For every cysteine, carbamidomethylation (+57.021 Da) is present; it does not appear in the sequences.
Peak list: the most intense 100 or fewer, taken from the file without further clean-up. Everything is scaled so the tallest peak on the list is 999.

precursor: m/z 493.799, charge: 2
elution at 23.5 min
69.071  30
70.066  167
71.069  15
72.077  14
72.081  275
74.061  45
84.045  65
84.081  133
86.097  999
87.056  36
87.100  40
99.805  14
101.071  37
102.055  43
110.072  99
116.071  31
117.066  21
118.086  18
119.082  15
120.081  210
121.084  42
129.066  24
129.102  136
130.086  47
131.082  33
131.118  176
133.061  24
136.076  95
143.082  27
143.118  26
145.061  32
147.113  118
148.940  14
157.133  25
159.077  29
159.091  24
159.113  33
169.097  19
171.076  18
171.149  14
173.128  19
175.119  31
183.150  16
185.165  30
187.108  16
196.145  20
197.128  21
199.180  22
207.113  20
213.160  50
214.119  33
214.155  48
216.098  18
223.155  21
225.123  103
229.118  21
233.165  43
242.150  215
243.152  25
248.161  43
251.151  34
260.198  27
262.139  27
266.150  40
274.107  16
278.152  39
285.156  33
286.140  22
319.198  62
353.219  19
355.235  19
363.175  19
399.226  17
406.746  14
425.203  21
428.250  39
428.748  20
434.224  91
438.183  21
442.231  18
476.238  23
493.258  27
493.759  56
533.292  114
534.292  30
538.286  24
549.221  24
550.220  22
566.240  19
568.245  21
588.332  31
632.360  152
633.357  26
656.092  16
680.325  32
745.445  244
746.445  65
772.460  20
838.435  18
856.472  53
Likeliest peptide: IQIVVDATK [0.99]
Modifications: none; Molecular formula: C44H79N11O14; Monoisotopic mass: 985.5808 Da; Protein match: Tagatose-6-phosphate kinase (pfkB, B0MH64); Residues: 157-165; Protein's organism: Anaerostipes caccae; Precursor neutral mass: 985.583 Da
Assignments: 72.081: imm(V), 74.061: imm(T), 84.045: imm(Q-NH3), 84.081: imm(K-NH3), 86.097: imm(L/I), 87.100: imm(L/I) isotope, 101.071: imm(Q), 129.102: y1-H2O, 130.086: y1-NH3, 147.113: y1, 185.165: internal IV-CO, 213.160: internal IV, 214.155: a2, 225.123: b2-NH3, 242.150: b2, 243.152: b2 isotope, 248.161: y2, 286.140: internal VDA, 319.198: y3, 355.235: b3, 428.250: y8-H2O^2+, 428.748: y8-H2O^2+ isotope, 434.224: y4, 533.292: y5, 534.292: y5 isotope, 632.360: y6, 633.357: y6 isotope, 745.445: y7, 746.445: y7 isotope, 856.472: y8-NH3

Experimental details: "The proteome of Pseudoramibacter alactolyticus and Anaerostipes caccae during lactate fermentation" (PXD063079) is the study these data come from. Organisms in this study: Anaerostipes caccae and Pseudoramibacter alactolyticus. Proteins were proteolysed with trypsin. Setup: Q Exactive, HCD.